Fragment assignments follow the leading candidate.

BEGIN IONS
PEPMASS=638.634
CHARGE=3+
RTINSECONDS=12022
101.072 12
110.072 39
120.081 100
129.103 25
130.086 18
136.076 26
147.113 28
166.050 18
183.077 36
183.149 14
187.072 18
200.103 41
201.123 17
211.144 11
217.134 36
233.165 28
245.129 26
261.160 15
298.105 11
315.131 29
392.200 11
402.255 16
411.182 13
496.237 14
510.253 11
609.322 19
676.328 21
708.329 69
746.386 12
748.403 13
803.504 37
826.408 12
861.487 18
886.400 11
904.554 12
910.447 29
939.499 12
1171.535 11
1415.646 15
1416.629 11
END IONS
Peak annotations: {"147.113": "y1", "496.237": "y4", "609.322": "y5", "746.386": "y6", "1171.535": "y9", "1415.646": "y11", "708.329": "y11^2+", "200.103": "b2", "315.131": "b3", "129.103": "y1-H2O", "130.086": "y1-NH3", "676.328": "y11-CH4SO^2+", "183.077": "b2-NH3", "298.105": "b3-NH3", "183.149": "internal-LP-CO", "187.072": "internal-DA", "211.144": "internal-LP", "217.134": "internal-PF-CO", "245.129": "internal-PF", "392.200": "internal-PFF", "101.072": "immonium Q", "110.072": "immonium H", "120.081": "immonium F", "136.076": "immonium Y"}
Peptide: AQDALPFFMM(+15.99)HLGYEK
Reliability: 0.50
Not ruled out: AQDALPFFM(+15.99)MHLGYEK - 0.45
From protein: Cytoskeleton-associated protein 5 (CKAP5, Q14008); Residues: 1038-1053; Organism: Homo sapiens; Measured neutral mass: 1912.880 Da

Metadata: organism=Homo sapiens. Sample details: material: cells; extract: HLA class I bound peptides (immunoprecipitation); fraction: SCX fraction 3. Fragmentation method: HCD.